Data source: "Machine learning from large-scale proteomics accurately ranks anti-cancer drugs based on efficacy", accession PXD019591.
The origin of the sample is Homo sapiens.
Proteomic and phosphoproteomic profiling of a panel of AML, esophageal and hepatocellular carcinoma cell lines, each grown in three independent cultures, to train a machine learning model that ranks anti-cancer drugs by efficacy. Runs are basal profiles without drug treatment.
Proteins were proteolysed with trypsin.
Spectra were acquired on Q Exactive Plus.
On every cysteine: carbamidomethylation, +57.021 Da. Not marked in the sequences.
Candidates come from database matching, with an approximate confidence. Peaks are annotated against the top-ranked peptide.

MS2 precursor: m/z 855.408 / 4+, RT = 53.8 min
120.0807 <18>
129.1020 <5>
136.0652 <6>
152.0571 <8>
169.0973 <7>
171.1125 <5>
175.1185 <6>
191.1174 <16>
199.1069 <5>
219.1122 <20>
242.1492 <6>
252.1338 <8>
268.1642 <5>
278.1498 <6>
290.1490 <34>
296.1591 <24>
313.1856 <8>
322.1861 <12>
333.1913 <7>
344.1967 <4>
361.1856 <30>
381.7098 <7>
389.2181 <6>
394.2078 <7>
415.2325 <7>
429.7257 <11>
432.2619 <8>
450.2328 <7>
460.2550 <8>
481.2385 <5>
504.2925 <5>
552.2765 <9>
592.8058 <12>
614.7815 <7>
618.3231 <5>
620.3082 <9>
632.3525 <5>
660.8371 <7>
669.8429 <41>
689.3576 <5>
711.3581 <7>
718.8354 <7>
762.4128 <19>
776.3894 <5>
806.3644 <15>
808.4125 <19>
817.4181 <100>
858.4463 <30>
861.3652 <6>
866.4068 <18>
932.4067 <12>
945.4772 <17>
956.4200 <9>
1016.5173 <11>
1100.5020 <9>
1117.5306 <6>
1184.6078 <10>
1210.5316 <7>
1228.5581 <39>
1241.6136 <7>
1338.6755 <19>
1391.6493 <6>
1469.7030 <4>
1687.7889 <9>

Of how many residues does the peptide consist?
33 residues in total.

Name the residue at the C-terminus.
That is arginine (R).

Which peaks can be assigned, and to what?
y1 +R 175.1185
y2 +F 322.1861
y7 956.4200
y13^2 718.8354
y16^2 +PPT 866.4068
b2 +AF 219.1122
b3 +A 290.1490
b4 +A 361.1856
b5 +V 460.2550
b14 1391.6493
b17 +PAQ 1687.7889
y4-98 504.2925
y5-98 632.3525
y7-98 858.4463
y7-98^2 429.7257
y8-98 945.4772
y9-98 1016.5173
y11-98 1184.6078
y11-98^2 592.8058
y12-98 1241.6136
y13-98 1338.6755
y13-98^2 669.8429
y16-98^2 817.4181
a2 191.1174
a4 333.1913
a5 432.2619
internal AP 169.0973
internal AV 171.1125
internal PT 199.1069
internal QL 242.1492
internal PGP 252.1338
internal AVP 268.1642
internal PPT-18 278.1498
internal PPT 296.1591
internal FAAV 389.2181
internal PAQP 394.2078
internal PPTPG 450.2328
internal PGPAAS 481.2385
Imm-F 120.0807

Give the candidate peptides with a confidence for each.
1. AFAAVPTSHPPEDAPAQPPTPGPAASPEQLS(+79.97)FR, high, 99%